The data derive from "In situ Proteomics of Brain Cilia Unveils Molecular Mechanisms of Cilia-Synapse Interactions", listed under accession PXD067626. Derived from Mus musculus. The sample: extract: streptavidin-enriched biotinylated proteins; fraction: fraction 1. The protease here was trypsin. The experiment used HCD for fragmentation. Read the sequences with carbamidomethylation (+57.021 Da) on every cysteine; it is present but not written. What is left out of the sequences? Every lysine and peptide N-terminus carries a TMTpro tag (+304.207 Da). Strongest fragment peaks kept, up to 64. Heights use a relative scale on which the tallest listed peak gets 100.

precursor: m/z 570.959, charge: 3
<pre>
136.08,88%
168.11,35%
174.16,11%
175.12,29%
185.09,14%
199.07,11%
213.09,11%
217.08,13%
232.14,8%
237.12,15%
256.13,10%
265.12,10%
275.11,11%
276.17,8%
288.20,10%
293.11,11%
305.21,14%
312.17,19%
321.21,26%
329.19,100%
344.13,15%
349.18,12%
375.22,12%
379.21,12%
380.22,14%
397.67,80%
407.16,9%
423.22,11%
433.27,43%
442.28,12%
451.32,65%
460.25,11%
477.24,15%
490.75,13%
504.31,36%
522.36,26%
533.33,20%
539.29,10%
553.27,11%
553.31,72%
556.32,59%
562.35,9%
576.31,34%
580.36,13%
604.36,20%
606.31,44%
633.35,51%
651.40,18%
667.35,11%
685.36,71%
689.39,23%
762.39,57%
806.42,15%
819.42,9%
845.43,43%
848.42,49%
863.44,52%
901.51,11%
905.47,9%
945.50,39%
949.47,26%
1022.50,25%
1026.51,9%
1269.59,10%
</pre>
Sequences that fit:
* QAEETYENIPGR (secure)
Chemical formula: C67[13C]7H116N18[15N]2O26 | Monoisotopic mass: 1709.8545 Da | Bond coverage: 11 of 11 | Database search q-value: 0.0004 | Protein's organism: Mus musculus | Order not fixed by the main ion series: none
Ion assignments: {"136.08": "Imm-Y", "175.12": "y1", "232.14": "y2", "237.12": "int(TY-CO)", "265.12": "int(TY)", "293.11": "int(YE)", "305.21": "tag ion", "312.17": "y3-NH3", "329.19": "y3", "407.16": "int(YEN)", "433.27": "b1", "442.28": "y4", "504.31": "b2", "539.29": "y5-NH3", "556.32": "y5", "633.35": "b3", "667.35": "y6-H2O", "685.36": "y6", "762.39": "b4", "845.43": "b5-H2O", "848.42": "y7", "863.44": "b5", "949.47": "y8", "1026.51": "b6", "1269.59": "b8"}